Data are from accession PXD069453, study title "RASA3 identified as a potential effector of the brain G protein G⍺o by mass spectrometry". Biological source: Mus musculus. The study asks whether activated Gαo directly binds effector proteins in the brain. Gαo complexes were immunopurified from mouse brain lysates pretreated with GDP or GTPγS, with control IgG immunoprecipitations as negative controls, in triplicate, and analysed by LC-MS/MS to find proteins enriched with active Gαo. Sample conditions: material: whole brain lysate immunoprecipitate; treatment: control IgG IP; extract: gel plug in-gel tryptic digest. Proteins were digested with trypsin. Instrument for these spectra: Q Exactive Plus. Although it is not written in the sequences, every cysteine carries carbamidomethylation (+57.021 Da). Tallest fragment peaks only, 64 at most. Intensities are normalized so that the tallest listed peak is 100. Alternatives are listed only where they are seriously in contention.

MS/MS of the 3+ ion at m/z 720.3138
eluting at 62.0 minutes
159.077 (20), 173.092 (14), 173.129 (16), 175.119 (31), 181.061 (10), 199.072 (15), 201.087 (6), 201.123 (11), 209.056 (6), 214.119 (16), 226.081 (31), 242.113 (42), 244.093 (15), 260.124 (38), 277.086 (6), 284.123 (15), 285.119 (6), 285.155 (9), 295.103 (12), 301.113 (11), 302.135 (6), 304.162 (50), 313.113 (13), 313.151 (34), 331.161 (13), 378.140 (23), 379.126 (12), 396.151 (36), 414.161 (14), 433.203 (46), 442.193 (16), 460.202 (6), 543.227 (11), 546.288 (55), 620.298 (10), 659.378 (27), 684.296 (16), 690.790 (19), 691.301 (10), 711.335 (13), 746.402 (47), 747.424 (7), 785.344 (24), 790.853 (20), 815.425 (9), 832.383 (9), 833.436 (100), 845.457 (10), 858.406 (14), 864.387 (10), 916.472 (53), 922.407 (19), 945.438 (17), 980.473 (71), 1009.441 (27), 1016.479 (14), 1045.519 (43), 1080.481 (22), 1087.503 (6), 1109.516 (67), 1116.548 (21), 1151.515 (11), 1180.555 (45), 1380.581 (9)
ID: ENSTFSINDAASHTSTM[Oxidation]SSR
Est. probability: 99%
Alternatives: none close
Chemical formula: C85H135N27O37S | Monoisotopic mass: 2157.9233 Da | Explained intensity: 24% | Bonds covered: 11 of 19 | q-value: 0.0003 | Taxon: Mus musculus | Observed mass: 2157.920 Da | Residues whose order the peaks leave open: E1-N2, S3-T4, S6-I7, N8-D9, S15-S19
Annotation:
159.077 (20) none, 173.092 (14) none, 173.129 (16) none, 175.119 (31) y1, 181.061 (10) none, 199.072 (15) none, 201.087 (6) none, 201.123 (11) none, 209.056 (6) none, 214.119 (16) none, 226.081 (31) b2-H2O, 242.113 (42) none, 244.093 (15) b2, 260.124 (38) none, 277.086 (6) none, 284.123 (15) none, 285.119 (6) none, 285.155 (9) none, 295.103 (12) none, 301.113 (11) none, 302.135 (6) none, 304.162 (50) none, 313.113 (13) b3-H2O, 313.151 (34) none, 331.161 (13) none, 378.140 (23) none, 379.126 (12) none, 396.151 (36) none, 414.161 (14) b4-H2O, 433.203 (46) none, 442.193 (16) none, 460.202 (6) none, 543.227 (11) none, 546.288 (55) none, 620.298 (10) y6-CH4SO, 659.378 (27) none, 684.296 (16) y6, 690.790 (19) y13++, 691.301 (10) none, 711.335 (13) none, 746.402 (47) none, 747.424 (7) none, 785.344 (24) y7, 790.853 (20) y15++, 815.425 (9) none, 832.383 (9) y16-CH4SO++, 833.436 (100) none, 845.457 (10) none, 858.406 (14) y8-CH4SO, 864.387 (10) y16++, 916.472 (53) none, 922.407 (19) y8, 945.438 (17) y9-CH4SO, 980.473 (71) none, 1009.441 (27) y9, 1016.479 (14) y10-CH4SO, 1045.519 (43) none, 1080.481 (22) y10, 1087.503 (6) none, 1109.516 (67) none, 1116.548 (21) none, 1151.515 (11) y11, 1180.555 (45) none, 1380.581 (9) y13
Probably mixed in: TGTAEM[Oxidation]SSILEER (2+, m/z 720.34): b2 159.077, b3 260.124, y2 304.162, b4 331.161, y3 433.203, b5 460.202, y4 546.288, y6 746.402, y7 833.436, y8 980.473, y9 1109.516, y10 1180.555